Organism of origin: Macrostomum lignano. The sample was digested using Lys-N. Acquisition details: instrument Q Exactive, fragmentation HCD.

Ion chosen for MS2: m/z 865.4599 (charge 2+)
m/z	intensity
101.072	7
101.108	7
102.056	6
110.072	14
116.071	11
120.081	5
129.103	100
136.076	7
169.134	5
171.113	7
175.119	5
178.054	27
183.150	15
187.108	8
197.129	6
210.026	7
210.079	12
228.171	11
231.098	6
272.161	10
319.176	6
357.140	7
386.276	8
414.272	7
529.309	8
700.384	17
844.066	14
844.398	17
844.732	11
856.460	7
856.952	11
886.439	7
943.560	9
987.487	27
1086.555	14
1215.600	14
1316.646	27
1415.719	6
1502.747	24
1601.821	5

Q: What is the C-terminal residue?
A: G = glycine.

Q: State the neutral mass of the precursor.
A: That works out to 1728.905 Da: (m/z − 1.00728) × 2.

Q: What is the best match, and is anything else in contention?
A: KVSVTEVTNNERTPVG
Conf.: 99%

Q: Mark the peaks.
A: y9 at 987.49; y12 at 1316.65; y14 at 1502.75; y11 at 1215.60; y10 at 1086.56; p-NH3++ at 856.95; b2 at 228.17; y3 at 272.16; a4 at 386.28; y5 at 529.31; y8 at 886.44; a1 at 101.11; p-H2O++ at 856.46; b4 at 414.27; y13 at 1415.72; imm E at 102.06; y15 at 1601.82